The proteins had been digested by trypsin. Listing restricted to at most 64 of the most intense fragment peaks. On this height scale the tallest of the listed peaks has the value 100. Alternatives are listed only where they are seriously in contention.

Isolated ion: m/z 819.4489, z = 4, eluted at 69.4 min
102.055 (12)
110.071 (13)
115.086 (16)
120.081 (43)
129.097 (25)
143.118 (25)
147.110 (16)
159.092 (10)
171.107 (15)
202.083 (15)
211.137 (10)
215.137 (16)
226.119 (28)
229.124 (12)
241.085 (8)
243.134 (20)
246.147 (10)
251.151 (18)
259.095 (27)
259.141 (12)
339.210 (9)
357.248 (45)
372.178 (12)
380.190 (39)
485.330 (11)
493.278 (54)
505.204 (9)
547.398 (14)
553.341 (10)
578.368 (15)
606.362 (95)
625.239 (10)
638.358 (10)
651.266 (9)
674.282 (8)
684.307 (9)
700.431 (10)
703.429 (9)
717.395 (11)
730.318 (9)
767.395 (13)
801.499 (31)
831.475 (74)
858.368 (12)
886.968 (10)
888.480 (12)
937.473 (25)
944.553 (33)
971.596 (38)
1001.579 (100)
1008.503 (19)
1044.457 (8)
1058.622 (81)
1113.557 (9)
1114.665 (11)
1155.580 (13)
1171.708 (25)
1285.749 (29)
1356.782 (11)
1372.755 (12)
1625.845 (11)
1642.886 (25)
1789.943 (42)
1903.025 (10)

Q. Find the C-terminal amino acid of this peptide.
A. Lysine (K).

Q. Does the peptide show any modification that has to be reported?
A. No, there is none to report.

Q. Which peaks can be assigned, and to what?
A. E immonium 102.06; H immonium 110.07; F immonium 120.08; y1 147.11; int. IT 215.14; int. PQ 226.12; int. EI 243.13; b2 251.15; int. EE 259.10; y3 357.25; int. IEE 372.18; b3 380.19; b4 493.28; a5 578.37; b5 606.36; y6 700.43; b7 831.48; y17-17^2 886.97; b8 944.55; y9 971.60; b9 1001.58; y10 1058.62; b10 1114.67; y11 1171.71; y12 1285.75; y13 1356.78; b12 1372.76; y16-17 1625.85; y16 1642.89; y17 1789.94; y18 1903.03

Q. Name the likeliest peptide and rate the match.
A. {"LHEILPQLGIEEIFGDNANLSGITNTKPLK": "99%"}

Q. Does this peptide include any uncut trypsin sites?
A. Count: 0.

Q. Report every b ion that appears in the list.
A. b2, b3, b4, b5, b7, b8, b9, b10 and b12.